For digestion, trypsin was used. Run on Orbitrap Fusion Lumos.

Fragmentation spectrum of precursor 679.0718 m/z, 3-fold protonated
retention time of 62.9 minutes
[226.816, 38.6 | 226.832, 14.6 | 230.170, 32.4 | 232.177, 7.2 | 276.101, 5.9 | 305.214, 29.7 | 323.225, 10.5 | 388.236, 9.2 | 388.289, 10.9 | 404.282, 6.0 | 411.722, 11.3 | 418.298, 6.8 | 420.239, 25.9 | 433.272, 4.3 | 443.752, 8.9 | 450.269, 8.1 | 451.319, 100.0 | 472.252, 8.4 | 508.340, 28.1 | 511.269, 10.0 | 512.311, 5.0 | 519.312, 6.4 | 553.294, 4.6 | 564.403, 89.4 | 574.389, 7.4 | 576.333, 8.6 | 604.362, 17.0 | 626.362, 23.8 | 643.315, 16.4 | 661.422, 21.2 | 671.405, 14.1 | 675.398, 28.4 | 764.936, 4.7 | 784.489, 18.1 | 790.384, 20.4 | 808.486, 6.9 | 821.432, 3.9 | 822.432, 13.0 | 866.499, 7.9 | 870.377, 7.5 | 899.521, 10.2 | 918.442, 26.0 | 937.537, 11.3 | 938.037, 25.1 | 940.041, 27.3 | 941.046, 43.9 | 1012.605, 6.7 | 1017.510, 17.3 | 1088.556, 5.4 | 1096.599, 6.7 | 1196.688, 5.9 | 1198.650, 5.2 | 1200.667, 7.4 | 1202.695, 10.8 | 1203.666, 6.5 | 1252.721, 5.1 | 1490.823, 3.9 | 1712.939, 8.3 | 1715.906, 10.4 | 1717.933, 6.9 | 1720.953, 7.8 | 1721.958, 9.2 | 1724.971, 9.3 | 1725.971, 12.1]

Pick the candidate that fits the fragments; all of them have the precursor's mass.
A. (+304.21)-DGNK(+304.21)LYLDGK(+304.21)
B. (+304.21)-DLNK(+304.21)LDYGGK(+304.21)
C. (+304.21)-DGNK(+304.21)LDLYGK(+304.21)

Answer C: (+304.21)-DGNK(+304.21)LDLYGK(+304.21). Matching b and y ions: 8 for A, 4 for B and 11 for C.

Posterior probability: 0.99
Ion assignments:
- 451.319: y1
- 305.214: cleaved tag
- 508.340: y2
- 420.239: b1
- 626.362: b6^2
- 661.422: int K(+304.21)LD
- 784.489: y4
- 671.405: y3
- 899.521: y5
- 450.269: y5^2
- 808.486: y9^2
- 1012.605: y6
- 512.311: b4^2
Probably mixed in: (+304.21)-LGEAM(+15.99)QAVQFGNPAER [z=3] - y4 472.252, b3 604.362, y6 643.315, b4 675.398, y7 790.384, b5 822.432, y8 918.442, y9 1017.510, y10 1088.556